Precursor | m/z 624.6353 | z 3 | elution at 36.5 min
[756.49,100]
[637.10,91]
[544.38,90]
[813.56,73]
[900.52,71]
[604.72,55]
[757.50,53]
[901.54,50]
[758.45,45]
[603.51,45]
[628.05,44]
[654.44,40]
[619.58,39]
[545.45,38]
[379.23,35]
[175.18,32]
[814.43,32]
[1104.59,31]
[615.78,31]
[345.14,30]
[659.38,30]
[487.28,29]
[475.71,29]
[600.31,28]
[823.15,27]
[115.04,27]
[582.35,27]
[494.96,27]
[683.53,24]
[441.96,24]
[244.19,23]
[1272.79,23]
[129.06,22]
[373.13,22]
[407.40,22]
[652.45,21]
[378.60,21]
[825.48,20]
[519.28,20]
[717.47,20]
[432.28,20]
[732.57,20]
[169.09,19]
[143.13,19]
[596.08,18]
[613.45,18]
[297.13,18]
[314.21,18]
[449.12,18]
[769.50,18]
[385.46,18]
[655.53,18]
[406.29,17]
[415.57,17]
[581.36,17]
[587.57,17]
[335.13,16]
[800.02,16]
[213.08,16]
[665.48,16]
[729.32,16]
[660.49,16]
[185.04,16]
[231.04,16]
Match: AAIGGETPAGM[Oxidation]SGPDGNVVR
Confidence: confident, 99%
Other contenders: -
Formula: C76H126N24O29S; Calculated monoisotopic mass: 1870.8843 Da; Mass error: -0.1 ppm; Share of listed intensity explained: 49%; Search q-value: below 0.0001; Protein: Inhibitor of STAT1-dependent transcription TgIST (TGRH88_087790, A0A7J6KA90); Species: Toxoplasma gondii; Neutral mass: 1870.884 Da; Stretches of unproven order: I3-T7, P8-A9, N17-V19
Annotation: 175.18 is y1 | 487.28 is y4 | 244.19 is y4²⁺ | 544.38 is y5 | 659.38 is y6 | 756.49 is y7 | 813.56 is y8 | 407.40 is y8²⁺ | 900.52 is y9 | 1104.59 is y11 | 1272.79 is y13 | 637.10 is y13²⁺ | 143.13 is b2 | 600.31 is b7 | 825.48 is b10 | 582.35 is b7-H2O | 115.04 is a2 | 800.02 is b18²⁺ or y17-H2O²⁺ | 545.45 is y5 M+1 | 660.49 is y6 M+1 | 757.50 is y7 M+1 | 814.43 is y8 M+1 | 901.54 is y9 M+1

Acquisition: Sample species: Toxoplasma gondii. enzyme=trypsin. Spectrometer: Orbitrap Eclipse. Expect fragment mass errors of up to 0.5 m/z.